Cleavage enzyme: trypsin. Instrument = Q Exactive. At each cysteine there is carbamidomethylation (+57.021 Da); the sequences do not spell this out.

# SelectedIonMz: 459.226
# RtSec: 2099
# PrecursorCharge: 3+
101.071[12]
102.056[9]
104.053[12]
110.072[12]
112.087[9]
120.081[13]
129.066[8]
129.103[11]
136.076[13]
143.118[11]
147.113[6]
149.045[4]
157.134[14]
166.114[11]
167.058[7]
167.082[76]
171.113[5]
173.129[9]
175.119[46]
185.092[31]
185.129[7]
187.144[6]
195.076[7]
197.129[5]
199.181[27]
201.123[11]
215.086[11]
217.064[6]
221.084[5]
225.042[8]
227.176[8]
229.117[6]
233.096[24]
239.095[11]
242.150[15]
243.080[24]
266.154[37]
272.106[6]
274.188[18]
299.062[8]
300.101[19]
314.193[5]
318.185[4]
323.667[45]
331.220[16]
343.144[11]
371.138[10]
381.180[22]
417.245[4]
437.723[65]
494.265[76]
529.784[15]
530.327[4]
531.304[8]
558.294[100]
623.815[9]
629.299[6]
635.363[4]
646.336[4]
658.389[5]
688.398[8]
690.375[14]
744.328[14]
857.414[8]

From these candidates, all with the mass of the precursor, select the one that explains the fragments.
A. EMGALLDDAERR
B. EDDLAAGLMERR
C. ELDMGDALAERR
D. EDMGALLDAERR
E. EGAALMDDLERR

The answer is EMGALLDDAERR, option A. Counting the matched b and y ions gives 12 for A, 4 for B, 6 for C, 8 for D and 4 for E.

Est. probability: 0.99
Fragment assignments: 101.071 is int. GA-CO, 102.056 is a1+, 104.053 is immonium M, 112.087 is immonium R-NH3, 129.066 is int. GA, 157.134 is int. AL-CO, 166.114 is y2++, 175.119 is y1+, 185.129 is int. AL, 199.181 is int. LL-CO, 201.123 is int. LD-CO, 227.176 is int. LL, 229.117 is int. LD, 233.096 is a2+, 242.150 is int. GAL, 243.080 is b2-H2O+, 266.154 is y4++, 300.101 is b3-H2O+, 314.193 is y2-NH3+, 323.667 is y5++, 331.220 is y2+, 371.138 is b4-H2O+, 381.180 is y6++, 437.723 is y7++, 494.265 is y8++, 529.784 is y9++, 531.304 is y4+, 558.294 is y10++, 623.815 is y11++, 629.299 is y5-NH3+, 744.328 is y6-NH3+, 857.414 is y7-NH3+